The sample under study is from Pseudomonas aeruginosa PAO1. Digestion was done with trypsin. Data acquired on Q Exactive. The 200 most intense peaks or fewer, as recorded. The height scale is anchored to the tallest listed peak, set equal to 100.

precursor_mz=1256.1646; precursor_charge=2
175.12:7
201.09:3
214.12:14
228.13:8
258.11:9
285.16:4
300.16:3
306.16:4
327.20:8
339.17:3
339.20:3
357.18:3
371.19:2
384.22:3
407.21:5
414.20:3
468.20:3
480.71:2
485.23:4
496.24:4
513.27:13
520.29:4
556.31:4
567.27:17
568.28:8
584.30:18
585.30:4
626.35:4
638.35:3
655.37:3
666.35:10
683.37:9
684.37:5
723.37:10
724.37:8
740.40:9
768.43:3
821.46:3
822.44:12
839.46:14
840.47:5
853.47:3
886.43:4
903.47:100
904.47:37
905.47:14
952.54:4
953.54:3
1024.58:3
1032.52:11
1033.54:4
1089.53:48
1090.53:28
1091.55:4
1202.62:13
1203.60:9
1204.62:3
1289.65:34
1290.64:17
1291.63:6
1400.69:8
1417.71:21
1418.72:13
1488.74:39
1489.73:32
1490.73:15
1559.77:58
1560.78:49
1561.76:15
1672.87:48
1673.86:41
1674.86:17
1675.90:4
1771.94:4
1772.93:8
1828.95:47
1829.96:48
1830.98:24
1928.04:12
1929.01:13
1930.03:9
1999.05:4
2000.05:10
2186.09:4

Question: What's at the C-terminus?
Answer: Arginine, symbol R.

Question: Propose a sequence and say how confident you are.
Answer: VNIGEAVGVIAAQSIGEPGTQLTMR 99%

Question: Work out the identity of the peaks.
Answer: y8 at 903.47, y15 at 1559.77, y15 M+1 at 1560.78, y18 M+1 at 1829.96, y16 at 1672.87, y10 at 1089.53, y18 at 1828.95, y16 M+1 at 1673.86, y14 at 1488.74, y8 M+1 at 904.47, y12 at 1289.65, y14 M+1 at 1489.73, y10 M+1 at 1090.53, y13 at 1417.71, b6 at 584.30, b6-NH3 at 567.27, y16 M+2 at 1674.86, y14 M+2 at 1490.73, b2 at 214.12, b9 at 839.46, y8 M+2 at 905.47, b5 at 513.27, y11 at 1202.62, y13 M+1 at 1418.72, y19 at 1928.04, b9-NH3 at 822.44, y9 at 1032.52, b7-NH3 at 666.35, b8-NH3 at 723.37, internal-GEA at 258.11, b7 at 683.37, b8 at 740.40, b3 at 327.20, internal-NI at 228.13, y13-NH3 at 1400.69, b6-NH3 M+1 at 568.28, b8-NH3 M+1 at 724.37, y1 at 175.12, y3 at 407.21, b9 M+1 at 840.47, b7 M+1 at 684.37, internal-NIG at 285.16, y2 at 306.16, a6 at 556.31, y20 at 1999.05, y10 M+2 at 1091.55, b10 at 952.54, b6 M+1 at 585.30, y4 at 520.29, y8-NH3 at 886.43, b5-NH3 at 496.24, y17 at 1771.94, internal-GEAV at 357.18, internal-IGE at 300.16, b9-H2O at 821.46, b10 M+1 at 953.54, b4 at 384.22, internal-EA at 201.09, internal-NIGE at 414.20, internal-IGEA at 371.19